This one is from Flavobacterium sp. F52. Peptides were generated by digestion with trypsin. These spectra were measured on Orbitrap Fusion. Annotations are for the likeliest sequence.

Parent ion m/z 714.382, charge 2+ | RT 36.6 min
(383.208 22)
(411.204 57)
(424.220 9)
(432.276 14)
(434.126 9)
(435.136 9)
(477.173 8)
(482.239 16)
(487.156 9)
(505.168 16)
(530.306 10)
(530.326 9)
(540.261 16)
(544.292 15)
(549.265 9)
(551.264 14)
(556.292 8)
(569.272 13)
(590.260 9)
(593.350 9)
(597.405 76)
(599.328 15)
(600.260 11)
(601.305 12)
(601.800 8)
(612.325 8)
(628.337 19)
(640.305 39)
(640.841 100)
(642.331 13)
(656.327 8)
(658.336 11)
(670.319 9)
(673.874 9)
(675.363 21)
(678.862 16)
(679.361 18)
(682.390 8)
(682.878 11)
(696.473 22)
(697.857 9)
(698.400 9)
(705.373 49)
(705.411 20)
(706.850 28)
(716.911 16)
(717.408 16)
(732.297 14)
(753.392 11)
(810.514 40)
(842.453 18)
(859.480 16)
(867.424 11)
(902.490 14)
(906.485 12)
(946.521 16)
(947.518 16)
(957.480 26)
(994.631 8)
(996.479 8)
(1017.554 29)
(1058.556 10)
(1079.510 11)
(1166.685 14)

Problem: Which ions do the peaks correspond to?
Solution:
597.405	y5
696.473	y6 +V
810.514	y7 +N
994.631	y9 +AI
1166.685	y11 +GD
505.168	b5
732.297	b7 +IN
487.156	b5-H2O
477.173	a5
705.373	parent-H2O²⁺

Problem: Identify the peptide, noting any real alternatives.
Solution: NM(ox)GDAINVPIIVR, 0.99

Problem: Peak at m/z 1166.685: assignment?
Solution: That peak, m/z 1166.685, is y11: the last 11 residues (GDAINVPIIVR), charge 1+.

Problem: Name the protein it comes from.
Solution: Succinate--CoA ligase [ADP-forming] subunit beta (sucC, A0A8G0KW19, Flavobacterium columnare), residues 347 to 359 (other genes whose proteins hold it: 1).

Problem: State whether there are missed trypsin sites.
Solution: Zero missed sites.